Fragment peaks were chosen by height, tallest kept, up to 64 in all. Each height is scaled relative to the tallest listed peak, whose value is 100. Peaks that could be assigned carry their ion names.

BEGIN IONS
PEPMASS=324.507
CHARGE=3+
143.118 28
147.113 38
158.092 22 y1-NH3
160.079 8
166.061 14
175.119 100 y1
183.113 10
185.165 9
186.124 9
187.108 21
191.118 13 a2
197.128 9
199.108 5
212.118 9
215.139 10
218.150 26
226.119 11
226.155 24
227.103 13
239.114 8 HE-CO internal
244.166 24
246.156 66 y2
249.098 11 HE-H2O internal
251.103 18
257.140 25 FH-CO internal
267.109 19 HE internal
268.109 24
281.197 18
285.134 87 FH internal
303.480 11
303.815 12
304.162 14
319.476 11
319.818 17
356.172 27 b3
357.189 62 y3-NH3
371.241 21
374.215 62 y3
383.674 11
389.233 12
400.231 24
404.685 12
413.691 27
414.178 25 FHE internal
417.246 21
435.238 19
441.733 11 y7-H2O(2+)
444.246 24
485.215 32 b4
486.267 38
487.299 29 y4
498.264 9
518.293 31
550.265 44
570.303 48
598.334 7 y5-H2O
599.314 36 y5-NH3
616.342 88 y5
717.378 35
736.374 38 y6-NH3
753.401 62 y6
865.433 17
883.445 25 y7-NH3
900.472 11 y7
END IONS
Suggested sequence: AFHEIQAR
Estimated probability: 0.99
Bonds covered: 7 of 7 | Source protein: Ribosome assembly protein METTL17, mitochondrial (Mettl17, Q3U2U7)

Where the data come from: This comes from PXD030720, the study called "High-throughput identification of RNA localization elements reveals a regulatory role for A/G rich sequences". Sampled organism(s): Mus musculus. Sample conditions: material: RNA pull-down eluate from differentiated neuronal cell lysate; extract: desthiobiotinylated RNA affinity purification. Enzyme: trypsin. MS used: Q Exactive HF. Processing: isotope clusters collapsed and converted to charge 1; other peaks left as measured.